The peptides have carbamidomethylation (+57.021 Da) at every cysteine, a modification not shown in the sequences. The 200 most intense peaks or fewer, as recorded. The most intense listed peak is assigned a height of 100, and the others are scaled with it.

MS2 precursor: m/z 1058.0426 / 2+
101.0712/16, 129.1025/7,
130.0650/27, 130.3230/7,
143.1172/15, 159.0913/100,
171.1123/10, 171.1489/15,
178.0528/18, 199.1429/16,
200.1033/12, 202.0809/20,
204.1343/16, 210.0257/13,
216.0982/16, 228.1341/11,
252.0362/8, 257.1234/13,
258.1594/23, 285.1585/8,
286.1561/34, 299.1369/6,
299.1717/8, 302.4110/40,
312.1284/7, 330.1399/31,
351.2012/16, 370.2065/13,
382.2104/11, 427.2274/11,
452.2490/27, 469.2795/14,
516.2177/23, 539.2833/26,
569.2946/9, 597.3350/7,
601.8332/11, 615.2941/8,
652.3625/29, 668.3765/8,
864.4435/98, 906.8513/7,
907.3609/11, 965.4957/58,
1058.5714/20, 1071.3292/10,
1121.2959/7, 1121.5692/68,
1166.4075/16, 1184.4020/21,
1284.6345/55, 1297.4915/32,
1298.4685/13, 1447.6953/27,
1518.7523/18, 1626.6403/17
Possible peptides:
* VALGGAQAYYGVTPDLSTFGK	confident, 99%
Elemental formula: C97H147N23O30
Error: +1.1 ppm
Intensity explained: 47%
Observed mass: 2114.071 Da
Order taken from the database: V1-A2, L3-A6, G11-V12, P14-D15, G20-K21
Peak identities:
101.07: immonium Q
129.10: y1-H2O+
143.12: a2+
171.11: b2+
200.10: int(AQ)
204.13: y2+
228.13: int(LGG)
257.12: int(GAQ)
299.17: int(ALGG)
351.20: y3+
452.25: y4+
469.28: b6+
539.28: y5+
597.34: b7+
652.36: y6+
668.38: b8+
864.44: y8+
965.50: y9+
1121.57: y11+
1284.63: y12+
1447.70: y13+
1518.75: y14+

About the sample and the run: enzyme=trypsin. The mass spectrometer was Orbitrap Fusion. Note that fragments of known charge are reported as if singly charged.